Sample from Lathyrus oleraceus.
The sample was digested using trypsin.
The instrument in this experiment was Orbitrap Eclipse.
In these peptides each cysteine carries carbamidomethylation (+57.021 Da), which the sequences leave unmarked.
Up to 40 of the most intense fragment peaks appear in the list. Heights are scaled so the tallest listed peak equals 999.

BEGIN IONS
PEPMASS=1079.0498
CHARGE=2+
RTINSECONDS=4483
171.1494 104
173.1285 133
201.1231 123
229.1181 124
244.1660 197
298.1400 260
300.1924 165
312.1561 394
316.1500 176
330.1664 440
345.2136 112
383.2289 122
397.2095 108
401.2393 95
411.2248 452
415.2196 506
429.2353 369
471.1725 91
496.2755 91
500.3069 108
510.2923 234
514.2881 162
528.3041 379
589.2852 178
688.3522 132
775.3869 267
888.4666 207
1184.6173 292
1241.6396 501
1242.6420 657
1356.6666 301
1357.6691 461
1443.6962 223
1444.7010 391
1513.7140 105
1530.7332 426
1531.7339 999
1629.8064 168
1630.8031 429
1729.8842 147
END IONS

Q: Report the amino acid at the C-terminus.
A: That is lysine (K).

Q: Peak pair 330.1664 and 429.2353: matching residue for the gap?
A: The gap amounts to 99.0689; the matching residue is valine (V) at residue mass 99.0684.

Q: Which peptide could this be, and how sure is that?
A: IDTVVVSSN[Deamidated]GPAQLSVEDTPK, 0.99

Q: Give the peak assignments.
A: y12 M+1 at 1242.6420; int. DTVV at 415.2196; y12 at 1241.6396; y13 M+1 at 1357.6691; b4-H2O at 411.2248; b3 at 330.1664; y15 at 1530.7332; b3-H2O at 312.1561; y14 M+1 at 1444.7010; b5 at 528.3041; b4 at 429.2353; y13 at 1356.6666; y11 at 1184.6173; y7 at 775.3869; int. DTV-H2O at 298.1400; b5-H2O at 510.2923; y14 at 1443.6962; y8 at 888.4666; y2 at 244.1660; y5 at 589.2852; int. DTV at 316.1500; y16 at 1629.8064; int. TVV at 300.1924; y6 at 688.3522; b2 at 229.1181; a2 at 201.1231; y3 at 345.2136; a5 at 500.3069; y15-NH3 at 1513.7140; a4 at 401.2393